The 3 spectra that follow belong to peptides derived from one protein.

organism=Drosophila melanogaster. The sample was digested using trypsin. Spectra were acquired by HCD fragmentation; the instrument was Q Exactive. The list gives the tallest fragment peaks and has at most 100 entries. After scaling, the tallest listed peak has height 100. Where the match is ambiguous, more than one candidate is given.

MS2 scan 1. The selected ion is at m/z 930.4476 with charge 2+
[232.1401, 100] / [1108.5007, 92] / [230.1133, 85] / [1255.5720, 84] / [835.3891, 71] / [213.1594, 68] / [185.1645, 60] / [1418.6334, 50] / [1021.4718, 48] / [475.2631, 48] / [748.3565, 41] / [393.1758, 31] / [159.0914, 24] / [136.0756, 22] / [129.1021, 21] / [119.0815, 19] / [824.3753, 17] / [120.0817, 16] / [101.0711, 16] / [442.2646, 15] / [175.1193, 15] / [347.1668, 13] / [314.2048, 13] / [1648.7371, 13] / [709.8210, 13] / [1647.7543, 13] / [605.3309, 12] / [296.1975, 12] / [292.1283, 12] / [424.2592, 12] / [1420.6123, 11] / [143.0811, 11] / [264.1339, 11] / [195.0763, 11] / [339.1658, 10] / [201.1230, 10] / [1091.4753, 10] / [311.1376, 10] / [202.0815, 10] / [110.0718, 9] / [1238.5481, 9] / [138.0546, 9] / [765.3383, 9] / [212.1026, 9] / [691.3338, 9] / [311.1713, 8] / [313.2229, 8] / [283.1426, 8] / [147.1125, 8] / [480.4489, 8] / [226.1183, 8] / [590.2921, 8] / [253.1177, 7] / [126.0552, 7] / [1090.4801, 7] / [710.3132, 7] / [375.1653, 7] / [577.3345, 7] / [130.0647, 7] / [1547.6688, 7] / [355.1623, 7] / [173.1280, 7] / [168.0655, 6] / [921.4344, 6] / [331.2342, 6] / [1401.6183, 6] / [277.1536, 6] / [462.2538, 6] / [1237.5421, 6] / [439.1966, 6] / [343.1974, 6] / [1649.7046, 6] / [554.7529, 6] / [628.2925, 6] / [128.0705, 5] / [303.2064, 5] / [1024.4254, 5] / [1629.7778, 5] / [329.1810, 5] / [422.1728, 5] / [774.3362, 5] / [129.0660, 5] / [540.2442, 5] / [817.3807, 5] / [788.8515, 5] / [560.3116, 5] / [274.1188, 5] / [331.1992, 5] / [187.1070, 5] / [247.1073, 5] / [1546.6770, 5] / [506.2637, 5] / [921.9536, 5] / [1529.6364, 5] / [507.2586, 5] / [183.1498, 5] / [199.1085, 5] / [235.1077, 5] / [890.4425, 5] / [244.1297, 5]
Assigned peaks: 175.12 [y1 +R] | 232.14 [y2 +G] | 347.17 [y3 +D] | 475.26 [y4 +K] | 590.29 [y5 +D] | 691.33 [y6 +T] | 748.36 [y7 +G] | 835.39 [y8 +S] | 1021.47 [y9 +W] | 1108.50 [y10 +S] | 554.75 [y10(2+)] | 1255.57 [y11 +F] | 628.29 [y11(2+)] | 1418.63 [y12 +Y] | 709.82 [y12(2+)] | 1546.68 [y13 +Q] | 1647.75 [y14 +T] | 824.38 [y14(2+)] | 213.16 [b2 +LV] | 314.20 [b3 +T] | 442.26 [b4 +Q] | 605.33 [b5 +Y] | 817.38 [y8-18] | 1090.48 [y10-18] | 1091.48 [y10-17] | 1237.54 [y11-18] | 1238.55 [y11-17] | 1401.62 [y12-17] | 765.34 [y13-17(2+)] | 296.20 [b3-18] | 424.26 [b4-18] | 185.16 [a2] | 577.33 [a5] | 921.43 [p-18(2+)] | 173.13 [int VT-28] | 201.12 [int VT] | 212.10 [int TQ-18] | 230.11 [int TQ] | 235.11 [int FS] | 244.13 [int DK] | 264.13 [int QY-28] | 274.12 [int SW] | 283.14 [int YF-28] | 292.13 [int QY] | 311.14 [int YF] | 311.17 [int VTQ-18] | 329.18 [int VTQ] | 375.17 [int TQY-18] | 393.18 [int TQY] | 439.20 [int QYF] | 540.24 [int TQYF] | 101.07 [imm Q] | 120.08 [imm F] | 136.08 [imm Y] | 159.09 [imm W] | 1547.67 [y13 isotope]
Match: LVTQYFSWSGTDKDGR [99%]

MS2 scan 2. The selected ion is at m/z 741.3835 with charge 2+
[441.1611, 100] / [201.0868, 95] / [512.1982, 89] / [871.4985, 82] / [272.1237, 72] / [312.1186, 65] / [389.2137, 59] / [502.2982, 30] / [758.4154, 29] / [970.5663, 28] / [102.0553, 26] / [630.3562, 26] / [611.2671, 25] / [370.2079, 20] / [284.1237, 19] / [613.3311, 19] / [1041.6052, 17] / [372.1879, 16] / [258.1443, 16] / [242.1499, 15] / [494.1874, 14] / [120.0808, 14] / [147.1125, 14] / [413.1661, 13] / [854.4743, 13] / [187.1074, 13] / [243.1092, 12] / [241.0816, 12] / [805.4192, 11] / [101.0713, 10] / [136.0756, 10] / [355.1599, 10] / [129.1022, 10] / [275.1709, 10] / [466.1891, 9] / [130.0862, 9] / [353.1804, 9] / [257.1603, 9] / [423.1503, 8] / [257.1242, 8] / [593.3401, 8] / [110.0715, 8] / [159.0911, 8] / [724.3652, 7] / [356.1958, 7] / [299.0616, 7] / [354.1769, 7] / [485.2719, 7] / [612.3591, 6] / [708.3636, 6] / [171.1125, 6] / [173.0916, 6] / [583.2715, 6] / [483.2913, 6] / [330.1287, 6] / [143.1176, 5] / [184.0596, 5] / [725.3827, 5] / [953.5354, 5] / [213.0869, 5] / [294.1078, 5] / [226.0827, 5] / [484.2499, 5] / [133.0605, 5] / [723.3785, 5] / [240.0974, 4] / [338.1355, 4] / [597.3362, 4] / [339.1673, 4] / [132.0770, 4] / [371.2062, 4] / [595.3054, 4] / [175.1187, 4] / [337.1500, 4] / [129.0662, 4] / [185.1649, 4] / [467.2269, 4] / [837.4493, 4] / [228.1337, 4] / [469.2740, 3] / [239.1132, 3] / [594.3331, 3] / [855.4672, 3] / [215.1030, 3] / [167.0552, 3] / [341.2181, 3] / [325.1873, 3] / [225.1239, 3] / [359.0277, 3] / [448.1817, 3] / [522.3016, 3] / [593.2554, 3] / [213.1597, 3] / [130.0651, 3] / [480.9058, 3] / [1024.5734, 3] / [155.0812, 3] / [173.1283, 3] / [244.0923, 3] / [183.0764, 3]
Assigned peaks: 147.11 [y1 +K] | 275.17 [y2 +Q] | 389.21 [y3 +N] | 502.30 [y4 +L] | 630.36 [y5 +Q] | 758.42 [y6 +Q] | 871.50 [y7 +L] | 970.57 [y8 +V] | 1041.61 [y9 +A] | 241.08 [b2 +(pyro)-QE] | 312.12 [b3 +A] | 441.16 [b4 +E] | 512.20 [b5 +A] | 611.27 [b6 +V] | 129.10 [y1-18] | 130.09 [y1-17] | 257.16 [y2-18] | 258.14 [y2-17] | 371.21 [y3-18] | 372.19 [y3-17] | 485.27 [y4-17] | 613.33 [y5-17] | 854.47 [y7-17] | 953.54 [y8-17] | 1024.57 [y9-17] | 294.11 [b3-18] | 423.15 [b4-18] | 494.19 [b5-18] | 593.26 [b6-18] | 213.09 [a2] | 284.12 [a3] | 413.17 [a4] | 583.27 [a6] | 143.12 [int AV-28] | 171.11 [int AV] | 173.09 [int EA-28] | 183.08 [int EA-18] | 185.16 [int VL-28] | 201.09 [int EA] | 213.16 [int VL] | 228.13 [int LN] | 242.15 [int LQ] | 243.11 [int NQ] | 257.12 [int QQ] | 272.12 [int AEA] | 330.13 [int EAE] | 341.22 [int VLQ] | 370.21 [int LQQ] | 469.27 [int VLQQ] | 483.29 [int LQQL] | 484.25 [int QQLN] | 101.07 [imm Q] | 102.06 [imm E]
Match: (pyro)-QEAEAVLQQLNQK [99%]

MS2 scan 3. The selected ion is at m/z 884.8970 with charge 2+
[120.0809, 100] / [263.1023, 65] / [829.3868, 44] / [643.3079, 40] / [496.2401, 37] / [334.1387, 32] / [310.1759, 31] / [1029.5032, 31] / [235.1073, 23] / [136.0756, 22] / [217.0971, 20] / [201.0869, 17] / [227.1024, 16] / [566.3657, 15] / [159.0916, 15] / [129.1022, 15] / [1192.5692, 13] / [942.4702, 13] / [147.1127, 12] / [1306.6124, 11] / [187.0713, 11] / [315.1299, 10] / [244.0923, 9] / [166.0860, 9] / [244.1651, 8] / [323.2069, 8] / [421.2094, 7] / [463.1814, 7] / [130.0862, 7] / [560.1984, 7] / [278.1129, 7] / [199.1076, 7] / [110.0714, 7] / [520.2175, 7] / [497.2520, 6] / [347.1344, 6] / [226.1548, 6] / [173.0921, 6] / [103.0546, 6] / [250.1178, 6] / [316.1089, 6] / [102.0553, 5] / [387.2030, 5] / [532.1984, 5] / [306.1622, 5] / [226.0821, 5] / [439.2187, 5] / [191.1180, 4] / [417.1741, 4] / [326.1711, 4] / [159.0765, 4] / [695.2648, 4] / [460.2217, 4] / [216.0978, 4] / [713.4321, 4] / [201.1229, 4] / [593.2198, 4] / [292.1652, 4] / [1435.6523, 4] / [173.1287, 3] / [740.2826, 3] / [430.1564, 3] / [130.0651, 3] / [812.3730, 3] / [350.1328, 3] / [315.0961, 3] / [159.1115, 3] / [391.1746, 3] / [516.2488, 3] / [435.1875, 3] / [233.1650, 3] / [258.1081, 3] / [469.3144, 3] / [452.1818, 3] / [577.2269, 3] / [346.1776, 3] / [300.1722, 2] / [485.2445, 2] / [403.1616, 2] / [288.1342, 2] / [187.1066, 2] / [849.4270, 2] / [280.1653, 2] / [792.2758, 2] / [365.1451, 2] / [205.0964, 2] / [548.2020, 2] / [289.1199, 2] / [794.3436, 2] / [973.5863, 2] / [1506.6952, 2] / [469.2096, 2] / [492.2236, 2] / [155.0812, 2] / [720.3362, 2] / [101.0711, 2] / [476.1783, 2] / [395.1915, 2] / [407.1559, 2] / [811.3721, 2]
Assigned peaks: 147.11 [y1 +K] | 310.18 [y2 +Y] | 439.22 [y3 +E] | 496.24 [y4 +G] | 643.31 [y5 +F] | 829.39 [y6 +W] | 942.47 [y7 +I] | 1029.50 [y8 +S] | 1192.57 [y9 +Y] | 1306.61 [y10 +N] | 1435.65 [y11 +E] | 1506.70 [y12 +A] | 263.10 [b2 +FD] | 334.14 [b3 +A] | 463.18 [b4 +E] | 577.23 [b5 +N] | 740.28 [b6 +Y] | 129.10 [y1-18] | 130.09 [y1-17] | 292.17 [y2-18] | 421.21 [y3-18] | 560.20 [b5-17] | 235.11 [a2] | 435.19 [a4] | 159.08 [int DA-28] | 173.09 [int AE-28] | 173.13 [int SI-28] | 187.07 [int DA] | 201.09 [int AE] | 201.12 [int SI] | 205.10 [int FG] | 216.10 [int EN-28] | 226.08 [int EN-18] | 244.09 [int EN] | 250.12 [int NY-28] | 278.11 [int NY] | 300.17 [int IW] | 315.13 [int AEN] | 347.13 [int NYS-18] | 350.13 [int GEY] | 365.15 [int NYS] | 387.20 [int SIW] | 391.17 [int WFG] | 407.16 [int ENY] | 430.16 [int DAEN] | 520.22 [int WFGE] | 102.06 [imm E] | 120.08 [imm F] | 136.08 [imm Y] | 159.09 [imm W]
Match: FDAENYSIWFGEYK [99%]

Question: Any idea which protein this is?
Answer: Elongation factor 1-gamma (eEF1gamma, Q9NJH0).

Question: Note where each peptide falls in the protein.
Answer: QEAEAVLQQLNQK (129-141), FDAENYSIWFGEYK (309-322), LVTQYFSWSGTDKDGR (407-422).

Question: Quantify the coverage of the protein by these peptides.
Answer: Coverage: 43 of 431 residues, 10%.